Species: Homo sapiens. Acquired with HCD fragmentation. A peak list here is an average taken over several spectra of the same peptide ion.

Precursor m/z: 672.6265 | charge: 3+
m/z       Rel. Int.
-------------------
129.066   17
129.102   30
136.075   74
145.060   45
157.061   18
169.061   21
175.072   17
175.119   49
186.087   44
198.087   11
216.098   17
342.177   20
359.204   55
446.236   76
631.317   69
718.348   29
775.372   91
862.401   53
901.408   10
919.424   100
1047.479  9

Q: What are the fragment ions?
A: imm(Y) 136.075 | b2 145.060 | internal SS-H2O 157.061 | internal SS 175.072 | y1 175.119 | internal GQ 186.087 | internal SQ-H2O 198.087 | internal SQ 216.098 | y3-NH3 342.177 | y3 359.204 | y4 446.236 | y6 631.317 | y7 718.348 | y8 775.372 | y9 862.401 | y10-H2O 901.408 | y10 919.424 | y11 1047.479

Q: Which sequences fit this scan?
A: GSSQSSSYGQQGSGSGQSPSR 99%